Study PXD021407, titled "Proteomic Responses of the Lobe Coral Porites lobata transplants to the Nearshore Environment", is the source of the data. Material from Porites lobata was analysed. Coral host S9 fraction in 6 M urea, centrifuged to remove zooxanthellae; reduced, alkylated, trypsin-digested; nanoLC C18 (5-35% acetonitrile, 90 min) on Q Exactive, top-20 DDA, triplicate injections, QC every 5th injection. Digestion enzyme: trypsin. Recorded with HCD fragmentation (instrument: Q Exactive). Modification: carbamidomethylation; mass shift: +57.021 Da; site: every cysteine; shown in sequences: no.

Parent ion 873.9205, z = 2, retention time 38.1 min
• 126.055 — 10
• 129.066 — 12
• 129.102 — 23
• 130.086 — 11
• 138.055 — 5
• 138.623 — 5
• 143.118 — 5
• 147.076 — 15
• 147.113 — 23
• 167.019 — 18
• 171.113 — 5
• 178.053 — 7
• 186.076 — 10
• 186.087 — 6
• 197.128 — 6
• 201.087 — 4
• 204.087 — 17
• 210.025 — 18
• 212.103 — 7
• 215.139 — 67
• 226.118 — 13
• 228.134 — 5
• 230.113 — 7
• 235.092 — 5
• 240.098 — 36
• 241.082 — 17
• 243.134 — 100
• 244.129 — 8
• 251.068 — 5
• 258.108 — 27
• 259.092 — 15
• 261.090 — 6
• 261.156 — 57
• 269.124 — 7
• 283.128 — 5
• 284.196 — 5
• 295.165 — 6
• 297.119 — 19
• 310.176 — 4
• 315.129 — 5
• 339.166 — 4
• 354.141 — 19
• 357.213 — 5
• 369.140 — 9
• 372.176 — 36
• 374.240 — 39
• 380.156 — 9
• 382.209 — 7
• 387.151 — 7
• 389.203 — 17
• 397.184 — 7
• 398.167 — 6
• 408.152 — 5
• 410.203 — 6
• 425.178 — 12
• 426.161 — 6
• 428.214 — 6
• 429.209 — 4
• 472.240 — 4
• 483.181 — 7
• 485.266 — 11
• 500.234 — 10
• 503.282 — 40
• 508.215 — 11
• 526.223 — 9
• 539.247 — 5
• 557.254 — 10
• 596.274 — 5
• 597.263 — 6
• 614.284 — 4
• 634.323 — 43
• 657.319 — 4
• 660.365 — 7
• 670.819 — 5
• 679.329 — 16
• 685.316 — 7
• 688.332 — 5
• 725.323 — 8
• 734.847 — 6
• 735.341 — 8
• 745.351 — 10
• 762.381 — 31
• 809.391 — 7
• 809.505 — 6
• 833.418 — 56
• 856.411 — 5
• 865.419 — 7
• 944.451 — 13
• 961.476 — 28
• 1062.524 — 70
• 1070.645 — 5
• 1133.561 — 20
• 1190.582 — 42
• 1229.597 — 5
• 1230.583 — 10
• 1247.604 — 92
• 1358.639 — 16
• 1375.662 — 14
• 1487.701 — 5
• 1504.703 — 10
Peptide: LEEQGGATQAQMELNK (confidence 99%)
Formula: C71H119N21O28S; Calculated mass: 1745.8254 Da; Precursor mass error: +0.6 ppm; Intensity explained: 75%; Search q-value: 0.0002; Protein: Myosin heavy chain (PLOB_00043464, A0ABN8PK59); Position in protein: 1138-1153; Taxon: Porites lobata; Order not fixed by the main ion series: L1-E2
What each peak is: 147.113 = y1, 261.156 = y2, 374.240 = y3, 503.282 = y4, 634.323 = y5, 762.381 = y6, 833.418 = y7, 961.476 = y8, 1062.524 = y9, 1133.561 = y10, 1190.582 = y11, 1247.604 = y12, 1375.662 = y13, 688.332 = y13++, 1504.703 = y14, 243.134 = b2, 372.176 = b3, 500.234 = b4, 557.254 = b5, 614.284 = b6, 685.316 = b7, 129.102 = y1-H2O, 130.086 = y1-NH3, 244.129 = y2-NH3, 357.213 = y3-NH3, 485.266 = y4-H2O, 745.351 = y6-NH3, 944.451 = y8-NH3, 472.240 = y8-H2O++, 1229.597 = y12-H2O, 1230.583 = y12-NH3, 1358.639 = y13-NH3, 679.329 = y13-H2O++, 539.247 = b5-H2O, 215.139 = a2, 657.319 = a7, 129.066 = int(GA), 186.087 = int(QG), 212.103 = int(TQ-H2O), 228.134 = int(LN), 230.113 = int(TQ), 240.098 = int(EQ-H2O), 241.082 = int(EE-H2O), 258.108 = int(EQ), 259.092 = int(EE), 261.090 = int(ME), 297.119 = int(EQG-H2O), 315.129 = int(EQG), 369.140 = int(EEQ-H2O), 387.151 = int(EEQ), 429.209 = int(TQAQ)